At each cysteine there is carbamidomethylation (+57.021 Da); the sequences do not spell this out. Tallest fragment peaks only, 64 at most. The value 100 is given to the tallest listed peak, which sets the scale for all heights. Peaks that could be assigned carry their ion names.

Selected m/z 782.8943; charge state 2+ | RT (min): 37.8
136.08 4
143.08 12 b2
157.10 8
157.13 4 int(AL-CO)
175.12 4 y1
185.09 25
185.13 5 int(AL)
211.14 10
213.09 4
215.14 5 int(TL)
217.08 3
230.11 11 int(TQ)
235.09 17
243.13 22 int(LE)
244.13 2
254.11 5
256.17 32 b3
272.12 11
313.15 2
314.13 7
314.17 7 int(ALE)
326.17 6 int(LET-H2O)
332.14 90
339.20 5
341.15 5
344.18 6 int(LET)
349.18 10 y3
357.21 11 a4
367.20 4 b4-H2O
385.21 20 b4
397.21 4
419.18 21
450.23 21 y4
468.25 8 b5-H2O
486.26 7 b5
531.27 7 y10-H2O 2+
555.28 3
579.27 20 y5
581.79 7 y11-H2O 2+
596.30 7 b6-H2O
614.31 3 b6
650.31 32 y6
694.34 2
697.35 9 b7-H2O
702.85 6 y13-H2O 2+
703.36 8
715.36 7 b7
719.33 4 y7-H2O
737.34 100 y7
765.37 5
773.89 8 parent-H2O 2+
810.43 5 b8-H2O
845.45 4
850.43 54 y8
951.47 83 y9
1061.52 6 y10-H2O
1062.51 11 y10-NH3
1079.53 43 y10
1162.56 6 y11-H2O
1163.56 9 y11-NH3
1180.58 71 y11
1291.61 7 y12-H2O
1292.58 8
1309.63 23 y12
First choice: AALETQTLSAETSSR
How sure: high, 99%
Elemental formula: C63H109N19O27
Mass error: +0.0 ppm
Matched intensity: 74%
Bonds covered: 12 of 14
Protein: Mucin-20 (MUC20, Q8N307)
Taxon: Homo sapiens
Precursor neutral mass: 1563.774 Da
Residues the ladder does not order: none

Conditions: The sample was taken from Homo sapiens. Fragment ions were generated by HCD.